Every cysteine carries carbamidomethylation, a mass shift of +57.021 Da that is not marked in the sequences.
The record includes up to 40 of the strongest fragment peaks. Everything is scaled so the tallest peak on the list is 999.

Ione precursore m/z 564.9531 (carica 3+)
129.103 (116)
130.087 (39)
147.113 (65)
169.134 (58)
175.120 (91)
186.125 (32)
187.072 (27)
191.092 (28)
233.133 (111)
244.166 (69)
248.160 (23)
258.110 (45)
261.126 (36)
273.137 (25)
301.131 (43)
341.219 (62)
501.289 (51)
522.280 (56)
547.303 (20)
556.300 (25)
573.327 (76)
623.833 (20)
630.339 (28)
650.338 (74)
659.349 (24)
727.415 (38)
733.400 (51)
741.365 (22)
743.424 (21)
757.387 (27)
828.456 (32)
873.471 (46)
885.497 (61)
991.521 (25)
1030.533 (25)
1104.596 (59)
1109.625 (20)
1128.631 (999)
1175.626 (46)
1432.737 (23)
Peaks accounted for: 147.113 (y1); 248.160 (y2); 573.327 (y5); 1104.596 (y11); 1175.626 (y12); 623.833 (y13(2+)); 1432.737 (y15); 261.126 (b2); 129.103 (y1-18); 130.087 (y1-17); 556.300 (y5-17); 885.497 (y8-18); 1030.533 (y10-17); 233.133 (a2); 258.110 (GEA internal)
Interpretation: M(+15.99)LGEAAGSGTTKPDLTK
Est. probability: 90%
Explained intensity: 28%
Bonds covered: 7 of 16
Source protein: Hydrolase (SRIMR7_13515, A0ABY3YZ94)
Protein positions: 452-468
Protein's organism: Streptomyces rimosus
Precursor neutral mass: 1691.837 Da

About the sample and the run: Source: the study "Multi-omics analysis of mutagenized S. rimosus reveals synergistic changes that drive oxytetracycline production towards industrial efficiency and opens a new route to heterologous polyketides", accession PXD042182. Taxon: Streptomyces rimosus subsp. rimosus. Experimental condition: material: cells. The sample was digested using trypsin. Mass spectrometer used: Q Exactive HF. Peaks come from MaxQuant's processed lists, in which most multiply charged fragments are given as 1+.